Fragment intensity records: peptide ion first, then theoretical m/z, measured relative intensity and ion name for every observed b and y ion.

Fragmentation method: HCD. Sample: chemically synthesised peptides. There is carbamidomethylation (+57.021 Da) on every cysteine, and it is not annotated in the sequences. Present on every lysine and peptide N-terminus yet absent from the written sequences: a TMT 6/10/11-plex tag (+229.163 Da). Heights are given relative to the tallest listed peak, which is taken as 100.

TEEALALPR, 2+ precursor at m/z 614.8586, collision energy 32
175.119 21 y1
272.172 31 y2
331.218 16 b1
385.256 6 y3
456.293 8 y4
460.260 22 b2
569.377 7 y5
589.303 28 b3
640.414 32 y6
660.340 34 b4
769.457 23 y7
773.424 43 b5
844.461 100 b6
898.499 23 y8
957.545 59 b7

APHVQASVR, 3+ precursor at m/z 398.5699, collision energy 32
175.119 24 y1
268.163 100 b3++
274.187 3 y2
280.661 2 y5++
301.207 61 b1
317.697 10 b4++
330.195 3 y6++
361.219 11 y3
381.727 12 b5++
398.260 58 b2
398.725 6 y7++
417.245 5 b6++
432.257 55 y4
447.251 8 y8++
460.761 3 b7++
535.319 79 b3
560.315 98 y5
634.387 6 b4
659.383 44 y6
796.442 2 y7
893.495 2 y8

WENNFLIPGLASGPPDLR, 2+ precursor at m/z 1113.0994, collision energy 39
175.119 17 y1
288.203 100 y2
416.250 17 b1
500.283 1 y4
545.292 16 b2
597.336 6 y5
654.357 4 y6
659.335 8 b3
741.389 3 y7
773.378 16 b4
812.426 3 y8
905.478 2 y17++
920.446 22 b5
925.510 1 y9
982.532 2 y10
1033.530 25 b6
1079.584 30 y11
1146.615 14 b7
1192.668 5 y12
1305.753 4 y13
1452.821 2 y14
1566.864 1 y15
1680.907 1 y16

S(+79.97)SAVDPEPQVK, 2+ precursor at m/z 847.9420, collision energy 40
376.276 67 y1
397.169 12 b1
475.344 33 y2
484.201 4 b2
555.238 9 b3
603.403 6 y3
654.306 7 b4
700.456 100 y4
769.333 18 b5
829.498 7 y5
926.551 49 y6
995.428 2 b7
1041.578 3 y7
1140.646 2 y8

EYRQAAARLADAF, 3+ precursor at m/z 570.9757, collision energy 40
166.086 85 y1
237.123 15 y2
339.692 46 b3++
359.213 46 b1
403.722 11 b4++
474.759 15 b6++
510.277 20 b7++
522.276 100 b2
676.857 35 y12++
678.377 13 b3
737.902 7 b11++
763.410 11 y7
834.447 15 y8
905.484 22 y9
1033.542 11 y10

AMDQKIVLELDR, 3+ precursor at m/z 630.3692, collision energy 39
175.119 100 y1
290.146 4 y2
301.207 18 b1
403.230 23 y3
432.248 8 b2
516.799 41 b5++
532.273 5 y4
547.275 57 b3
573.341 40 b6++
607.887 4 y8++
622.875 41 b7++
645.357 11 y5
671.916 57 y9++
675.333 5 b4
679.418 21 b8++
729.430 7 y10++
743.939 32 b9++
744.425 29 y6
794.950 9 y11++
800.481 4 b10++
857.509 14 y7
857.994 31 b11++

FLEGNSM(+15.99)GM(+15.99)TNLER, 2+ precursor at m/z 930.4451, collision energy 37
175.119 72 y1
304.162 8 y2
377.239 100 b1
417.246 7 y3
490.323 55 b2
531.289 52 y4
619.365 61 b3
632.336 21 y5
676.387 25 b4
779.372 2 y6
790.430 31 b5
836.393 5 y7
877.462 27 b6
1024.497 4 b7
1081.519 4 b8
1556.729 5 b12

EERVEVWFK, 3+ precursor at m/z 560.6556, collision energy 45
322.682 27 b3++
359.213 25 b1
372.216 4 b4++
376.276 100 y1
436.737 39 b5++
486.272 8 b6++
488.255 29 b2
523.344 72 y2
579.311 7 b7++
596.856 3 y7++
644.357 4 b3
661.377 8 y8++
709.423 30 y3
808.492 11 y4
872.468 17 b5
937.534 7 y5
971.536 7 b6
1036.603 4 y6
1157.615 5 b7

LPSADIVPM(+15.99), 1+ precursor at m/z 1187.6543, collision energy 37
166.053 2 y1
263.106 8 y2
343.254 39 b1
440.307 1 b2
527.339 5 b3
598.376 4 b4
713.403 100 b5
826.487 29 b6
925.556 12 b7

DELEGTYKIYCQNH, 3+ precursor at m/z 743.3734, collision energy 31
156.077 80 y1
270.120 24 y2
345.197 10 b1
398.178 6 y3
474.240 8 b2
558.209 13 y4
587.324 7 b3
596.311 3 y7++
677.842 5 y8++
697.882 65 b8++
716.366 14 b4
721.272 12 y5
728.366 35 y9++
754.424 74 b9++
756.877 8 y10++
773.388 4 b5
834.356 6 y6
835.956 44 b10++
874.436 5 b6
915.971 29 b11++
942.462 2 y13++
980.000 34 b12++
1037.022 72 b13++
1037.499 100 b7

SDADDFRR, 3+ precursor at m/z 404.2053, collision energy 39
166.114 2 y2++
175.119 34 y1
239.648 100 y3++
297.161 23 y4++
317.202 7 b1
331.220 1 y2
354.675 1 y5++
390.193 15 y6++
432.229 35 b2
447.707 3 y7++
478.288 2 y3
503.266 9 b3
618.293 18 b4
733.320 19 b5